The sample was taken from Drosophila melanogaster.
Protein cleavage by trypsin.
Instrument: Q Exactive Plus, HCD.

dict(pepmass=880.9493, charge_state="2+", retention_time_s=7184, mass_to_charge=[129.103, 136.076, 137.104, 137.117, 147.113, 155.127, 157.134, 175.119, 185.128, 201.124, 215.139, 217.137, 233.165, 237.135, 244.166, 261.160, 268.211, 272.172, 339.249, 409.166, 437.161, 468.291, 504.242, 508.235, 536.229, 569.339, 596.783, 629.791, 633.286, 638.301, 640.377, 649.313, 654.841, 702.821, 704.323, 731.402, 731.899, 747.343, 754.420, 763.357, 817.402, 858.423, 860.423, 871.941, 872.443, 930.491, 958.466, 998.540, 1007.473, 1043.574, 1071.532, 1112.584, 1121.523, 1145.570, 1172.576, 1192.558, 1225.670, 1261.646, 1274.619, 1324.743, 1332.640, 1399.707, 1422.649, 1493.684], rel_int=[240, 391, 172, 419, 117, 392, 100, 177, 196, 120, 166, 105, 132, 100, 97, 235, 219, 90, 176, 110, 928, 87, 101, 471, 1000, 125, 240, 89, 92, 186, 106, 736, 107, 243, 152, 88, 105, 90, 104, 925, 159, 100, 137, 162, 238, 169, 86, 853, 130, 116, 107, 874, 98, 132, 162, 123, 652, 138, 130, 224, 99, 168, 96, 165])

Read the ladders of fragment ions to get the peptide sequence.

The precursor's neutral mass is 1759.884 Da, given m/z 880.9493 and charge 2+.

y series | from C-terminus | start H2O + H+ (19.018):
y1 155.127: +136.109 = K(+8.01)
y2 268.211: +113.084 = L/I
y3 339.249: +71.038 = A
y4 468.291: +129.042 = E
y5 569.339: +101.048 = T
y6 640.377: +71.038 = A
y7 754.420: +114.043 = N
y9 998.540: +244.120 = tentatively F + P, or L/I + M, order unknown
y10 1112.584: +114.044 = N
y11 1225.670: +113.086 = L/I
y12 1324.743: +99.073 = V
Subtract the last y ion from the whole peptide (MH+): 436.15 = a stretch that the mass alone does not identify

From the N-terminus, the b series, with one proton (1.007) as its origin:
b ion 437.161: +436.154 = a stretch that the mass alone does not identify
b ion 536.229: +99.068 = V
b ion 649.313: +113.084 = L/I
b ion 763.357: +114.044 = N
b ion 1007.473: +244.116 = tentatively F + P, or L/I + M, order unknown
b ion 1121.523: +114.050 = N
b ion 1192.558: +71.035 = A
b ion 1422.649: +230.091 = tentatively E + T, or M + V, order unknown
b ion 1493.684: +71.035 = A
Delta mass, final b ion to full peptide (MH+ minus water): 249.20 = a stretch that the mass alone does not identify

These steps get as far as [436.154]VLN[244.116]NATEALK[+8.0142], leaving the gaps open. Mass does not tell L from I, so L stands for either.

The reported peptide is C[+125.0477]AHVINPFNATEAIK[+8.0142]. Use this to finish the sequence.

436.154 Da is C[+125.0477]AH, whose residues add up to 436.153.
244.116 Da is PF, whose residues add up to 244.121.
Total: 1759.881 Da calculated, 1759.884 Da from the precursor.

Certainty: secure, 99%
Labelled peaks:
y1-H2O 137.12
y1 155.13
AI-CO internal 157.13
AI internal 185.13
HV internal 237.14
y2 268.21
y3 339.25
a3 409.17
b3 437.16
y4 468.29
b8++ 504.24
a4 508.24
b4 536.23
y5 569.34
b10++ 596.78
b11-H2O++ 638.30
y6 640.38
b5 649.31
b12-H2O++ 702.82
y13++ 731.40
y13++ 13C 731.90
b13++ 747.34
y7 754.42
b6 763.36
precursor-H2O++ 871.94
precursor-NH3++ 872.44
y9 998.54
b8 1007.47
y10 1112.58
b9 1121.52
b10 1192.56
y11 1225.67
y12 1324.74
b12 1422.65
b13 1493.68